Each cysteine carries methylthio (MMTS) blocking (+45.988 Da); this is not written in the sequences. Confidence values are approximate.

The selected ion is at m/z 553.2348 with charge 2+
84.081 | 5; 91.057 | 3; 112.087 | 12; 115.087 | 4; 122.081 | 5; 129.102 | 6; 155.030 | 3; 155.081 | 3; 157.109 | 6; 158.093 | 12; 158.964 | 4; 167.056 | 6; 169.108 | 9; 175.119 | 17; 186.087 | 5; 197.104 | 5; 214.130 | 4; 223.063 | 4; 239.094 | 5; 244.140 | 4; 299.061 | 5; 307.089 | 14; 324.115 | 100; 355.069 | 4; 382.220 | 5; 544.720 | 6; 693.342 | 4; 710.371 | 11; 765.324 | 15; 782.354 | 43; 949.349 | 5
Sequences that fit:
1. RGPAGNNDCR - 0.99
Elemental formula: C40H68N18O15S2
Theoretical neutral mass: 1104.4553 Da
Precursor error: -0.2 ppm
Share of listed intensity explained: 73%
Bonds covered: 4 of 9
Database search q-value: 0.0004
Organism: Homo sapiens
Peptide ends: one end was not made by the enzyme
Peak annotations:
324.115	y2
782.354	b8
175.119	y1
765.324	b8-NH3
307.089	y2-NH3
112.087	R-NH3 immonium
158.093	y1-NH3
157.109	y1-H2O
544.720	prec-NH3++
197.104	b2-NH3
382.220	b4
214.130	b2
155.081	internal GP

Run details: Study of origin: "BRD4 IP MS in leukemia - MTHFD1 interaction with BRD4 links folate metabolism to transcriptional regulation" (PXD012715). Sampled organism(s): Homo sapiens. Sample conditions: material: nuclear extract of leukemia cells; treatment: anti-BRD4 pull-down; extract: BRD4 immunopurification, on-bead digest. Digestion enzyme: trypsin. MS2 spectra: HCD, acquired on Q Exactive.